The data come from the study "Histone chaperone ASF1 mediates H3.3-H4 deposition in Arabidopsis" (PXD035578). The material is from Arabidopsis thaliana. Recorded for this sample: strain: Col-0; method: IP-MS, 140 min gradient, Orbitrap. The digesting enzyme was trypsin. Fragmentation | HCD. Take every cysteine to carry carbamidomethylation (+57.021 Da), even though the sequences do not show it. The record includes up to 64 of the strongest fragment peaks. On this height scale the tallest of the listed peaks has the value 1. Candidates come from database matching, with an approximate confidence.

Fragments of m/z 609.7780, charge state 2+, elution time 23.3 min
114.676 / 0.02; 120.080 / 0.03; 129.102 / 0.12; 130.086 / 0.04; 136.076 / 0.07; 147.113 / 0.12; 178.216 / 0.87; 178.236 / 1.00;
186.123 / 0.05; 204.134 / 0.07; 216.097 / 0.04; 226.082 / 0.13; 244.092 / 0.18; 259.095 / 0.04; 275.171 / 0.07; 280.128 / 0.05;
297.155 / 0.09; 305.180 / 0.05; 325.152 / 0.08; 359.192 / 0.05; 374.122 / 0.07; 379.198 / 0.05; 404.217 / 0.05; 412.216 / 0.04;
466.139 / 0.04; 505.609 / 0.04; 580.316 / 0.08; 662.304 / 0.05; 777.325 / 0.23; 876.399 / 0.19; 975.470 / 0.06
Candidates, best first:
- ENVVDEEEAGK (confidence 0.99)
Modified residues: none | Calculated monoisotopic mass: 1217.5412 Da | Explained intensity: 38% | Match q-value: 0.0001 | Observed mass: 1217.541 Da | Residues the ladder does not order: E1-N2
Peak annotations:
m/z 777.325: y7
m/z 876.399: y8
m/z 244.092: b2
m/z 226.082: b2-H2O
m/z 129.102: y1-H2O
m/z 147.113: y1
m/z 325.152: b3-H2O
m/z 275.171: y3
m/z 204.134: y2
m/z 374.122: DEE internal
m/z 975.470: y9
m/z 662.304: y6
m/z 404.217: y4
m/z 186.123: y2-H2O
m/z 130.086: y1-NH3
m/z 216.097: a2